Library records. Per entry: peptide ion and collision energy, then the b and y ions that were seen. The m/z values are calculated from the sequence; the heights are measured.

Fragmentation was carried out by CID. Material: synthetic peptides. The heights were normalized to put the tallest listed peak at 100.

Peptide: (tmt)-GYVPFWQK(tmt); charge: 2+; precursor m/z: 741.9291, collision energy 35
mz:287.192 int:5 b1
mz:376.276 int:30 y1
mz:450.255 int:47 b2
mz:467.771 int:3 y5(2+)
mz:504.334 int:11 y2
mz:517.305 int:2 y6(2+)
mz:549.323 int:66 b3
mz:598.837 int:2 y7(2+)
mz:646.376 int:5 b4
mz:690.414 int:14 y3
mz:793.445 int:7 b5
mz:837.482 int:4 y4
mz:934.535 int:100 y5
mz:979.524 int:6 b6
mz:1033.603 int:13 y6
mz:1107.583 int:13 b7
mz:1196.667 int:3 y7

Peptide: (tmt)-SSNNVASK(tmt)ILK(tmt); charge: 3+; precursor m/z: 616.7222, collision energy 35
mz:317.202 int:11 b1
mz:376.276 int:82 y1
mz:404.234 int:7 b2
mz:480.355 int:25 y4(2+)
mz:489.360 int:75 y2
mz:518.277 int:21 b3
mz:523.871 int:75 y5(2+)
mz:559.389 int:39 y6(2+)
mz:602.444 int:86 y3
mz:608.923 int:29 y7(2+)
mz:623.861 int:71 b8(2+)
mz:632.320 int:50 b4
mz:665.945 int:46 y8(2+)
mz:680.403 int:71 b9(2+)
mz:722.966 int:32 y9(2+)
mz:731.389 int:39 b5
mz:736.945 int:100 b10(2+)
mz:766.482 int:61 y10(2+)
mz:802.426 int:36 b6
mz:889.458 int:21 b7
mz:959.702 int:7 y4
mz:1046.734 int:14 y5
mz:1117.771 int:11 y6

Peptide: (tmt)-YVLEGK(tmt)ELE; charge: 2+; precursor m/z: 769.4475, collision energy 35
mz:393.234 int:30 b1
mz:492.302 int:28 b2
mz:574.858 int:21 b6(2+)
mz:605.386 int:19 b3
mz:639.379 int:100 b7(2+)
mz:695.921 int:66 b8(2+)
mz:734.429 int:37 b4
mz:747.445 int:7 y4
mz:791.450 int:3 b5
mz:804.466 int:46 y5
mz:933.509 int:24 y6
mz:1046.593 int:38 y7
mz:1145.661 int:27 y8

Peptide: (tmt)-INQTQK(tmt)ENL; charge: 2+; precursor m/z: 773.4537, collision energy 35
mz:343.254 int:12 b1
mz:457.297 int:7 b2
mz:545.309 int:1 y7(2+)
mz:585.356 int:9 b3
mz:586.364 int:19 b6(2+)
mz:650.885 int:53 b7(2+)
mz:686.403 int:10 b4
mz:707.906 int:100 b8(2+)
mz:732.445 int:12 y4
mz:814.462 int:8 b5
mz:860.504 int:6 y5
mz:961.552 int:15 y6
mz:1089.610 int:5 y7
mz:1171.720 int:2 b6
mz:1203.653 int:27 y8
mz:1300.763 int:1 b7

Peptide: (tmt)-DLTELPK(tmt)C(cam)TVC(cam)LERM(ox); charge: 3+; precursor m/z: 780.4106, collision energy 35
mz:345.197 int:1 b1
mz:628.387 int:1 b7(2+)
mz:688.371 int:3 b4
mz:758.926 int:100 b9(2+)
mz:801.456 int:2 b5
mz:808.460 int:1 b10(2+)
mz:826.430 int:2 y11(2+)
mz:888.475 int:2 b11(2+)
mz:945.017 int:1 b12(2+)
mz:1009.539 int:5 b13(2+)

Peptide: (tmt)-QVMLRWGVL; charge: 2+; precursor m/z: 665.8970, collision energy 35
mz:231.170 int:5 y2
mz:315.690 int:3 y5(2+)
mz:358.229 int:16 b1
mz:372.232 int:2 y6(2+)
mz:429.265 int:19 b5(2+)
mz:437.752 int:5 y7(2+)
mz:457.297 int:12 b2
mz:474.271 int:4 y4
mz:487.286 int:8 y8(2+)
mz:522.305 int:9 b6(2+)
mz:550.815 int:18 b7(2+)
mz:588.338 int:22 b3
mz:600.350 int:100 b8(2+)
mz:630.372 int:15 y5
mz:701.422 int:9 b4
mz:743.456 int:6 y6
mz:857.523 int:4 b5
mz:874.497 int:12 y7
mz:973.565 int:20 y8
mz:1043.602 int:1 b6
mz:1100.624 int:4 b7
mz:1199.692 int:2 b8

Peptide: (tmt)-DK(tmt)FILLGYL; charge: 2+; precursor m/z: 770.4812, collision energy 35
mz:345.197 int:37 b1
mz:352.187 int:2 y3
mz:481.807 int:28 b4(2+)
mz:538.349 int:64 b5(2+)
mz:594.891 int:79 b6(2+)
mz:623.402 int:100 b7(2+)
mz:691.439 int:41 y6
mz:702.455 int:1 b2
mz:704.934 int:89 b8(2+)
mz:849.523 int:2 b3
mz:962.608 int:8 b4
mz:1075.692 int:8 b5
mz:1188.776 int:2 b6
mz:1195.765 int:39 y8
mz:1245.797 int:3 b7

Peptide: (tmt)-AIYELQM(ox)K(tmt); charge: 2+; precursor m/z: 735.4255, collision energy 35
mz:301.207 int:50 b1
mz:414.291 int:100 b2
mz:706.397 int:100 b4
mz:764.454 int:50 y4
mz:819.481 int:50 b5
mz:947.540 int:50 b6
mz:1056.560 int:100 y6

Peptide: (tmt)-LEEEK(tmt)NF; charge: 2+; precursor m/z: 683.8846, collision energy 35
mz:343.254 int:14 b1
mz:472.297 int:25 b2
mz:544.324 int:15 b5(2+)
mz:601.339 int:100 b3
mz:637.387 int:23 y3
mz:730.382 int:21 b4
mz:766.430 int:19 y4
mz:895.472 int:22 y5
mz:1024.515 int:23 y6

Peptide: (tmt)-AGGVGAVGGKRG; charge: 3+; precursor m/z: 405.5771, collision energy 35
mz:237.643 int:19 y5(2+)
mz:287.177 int:23 y6(2+)
mz:322.696 int:10 y7(2+)
mz:351.206 int:16 y8(2+)
mz:358.229 int:68 b2
mz:360.235 int:6 y3
mz:415.250 int:6 b3
mz:417.257 int:13 y4
mz:474.278 int:100 y5
mz:514.319 int:13 b4
mz:571.340 int:42 b5
mz:573.347 int:19 y6
mz:642.377 int:65 b6
mz:644.384 int:6 y7
mz:741.446 int:6 b7

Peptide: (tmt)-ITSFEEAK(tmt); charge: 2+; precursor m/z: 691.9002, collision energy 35
mz:343.254 int:33 b1
mz:376.276 int:50 y1
mz:426.737 int:4 y5(2+)
mz:444.302 int:19 b2
mz:447.313 int:45 y2
mz:470.253 int:1 y6(2+)
mz:531.334 int:17 b3
mz:576.355 int:33 y3
mz:705.398 int:28 y4
mz:807.445 int:39 b5
mz:852.466 int:25 y5
mz:936.488 int:45 b6
mz:939.498 int:38 y6
mz:1007.525 int:37 b7
mz:1040.546 int:100 y7

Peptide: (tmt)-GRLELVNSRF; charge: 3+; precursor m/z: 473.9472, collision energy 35
mz:222.150 int:29 b2(2+)
mz:343.213 int:100 b4(2+)
mz:399.755 int:29 b5(2+)
mz:409.219 int:29 y3
mz:449.290 int:43 b6(2+)
mz:506.311 int:71 b7(2+)
mz:523.262 int:57 y4
mz:549.827 int:29 b8(2+)
mz:622.331 int:57 y5
mz:735.415 int:43 y6